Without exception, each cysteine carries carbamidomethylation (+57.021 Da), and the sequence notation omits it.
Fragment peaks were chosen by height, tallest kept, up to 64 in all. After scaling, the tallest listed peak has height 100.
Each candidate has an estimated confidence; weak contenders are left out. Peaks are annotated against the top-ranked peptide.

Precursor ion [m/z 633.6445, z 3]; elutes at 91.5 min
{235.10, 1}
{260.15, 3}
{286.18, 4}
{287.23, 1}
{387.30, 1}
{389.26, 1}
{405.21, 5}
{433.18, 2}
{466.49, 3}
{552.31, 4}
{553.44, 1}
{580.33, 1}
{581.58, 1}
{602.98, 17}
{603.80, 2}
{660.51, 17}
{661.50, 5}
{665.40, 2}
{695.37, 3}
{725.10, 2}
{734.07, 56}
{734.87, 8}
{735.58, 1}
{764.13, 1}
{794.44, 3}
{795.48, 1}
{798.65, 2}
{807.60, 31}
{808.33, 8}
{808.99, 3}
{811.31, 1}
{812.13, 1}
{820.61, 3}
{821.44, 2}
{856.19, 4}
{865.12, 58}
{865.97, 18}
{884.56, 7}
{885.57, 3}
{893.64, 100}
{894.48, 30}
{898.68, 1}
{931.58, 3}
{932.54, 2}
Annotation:
* 260.15 = y2
* 552.31 = y4
* 665.40 = y5
* 794.44 = y6
* 931.58 = y7
* 466.49 = y7^2+
* 602.98 = y10^2+
* 660.51 = y11^2+
* 734.07 = y12^2+
* 807.60 = y13^2+
* 865.12 = y14^2+
* 893.64 = y15^2+
* 286.18 = b3
* 695.37 = b6
* 820.61 = b14^2+
* 884.56 = y15-H2O^2+
* 405.21 = a4
* 553.44 = y4 13C
* 795.48 = y6 13C
* 932.54 = y7 13C
Proposed peptide: IGDFFDSSVHEIYEIK, 0.99
Chemical formula: C88H127N19O28
Precursor mass error: +1.0 ppm
Intensity explained: 76%
Bonds covered: 11 of 15
Observed mass: 1897.912 Da

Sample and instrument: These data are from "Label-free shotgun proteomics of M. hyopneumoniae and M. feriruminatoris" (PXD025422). Species listed for the study: Mesomycoplasma hyopneumoniae 232 and Mycoplasma feriruminatoris. Experimental condition: strain: 232; material: cells; medium: Hayflick medium without glucose with 0.5% sodium pyruvate; time: 48 h growth. Cleaved with trypsin. MS/MS on LTQ Orbitrap Velos, fragmentation by CID. Fragment m/z values are accurate only to about 0.5.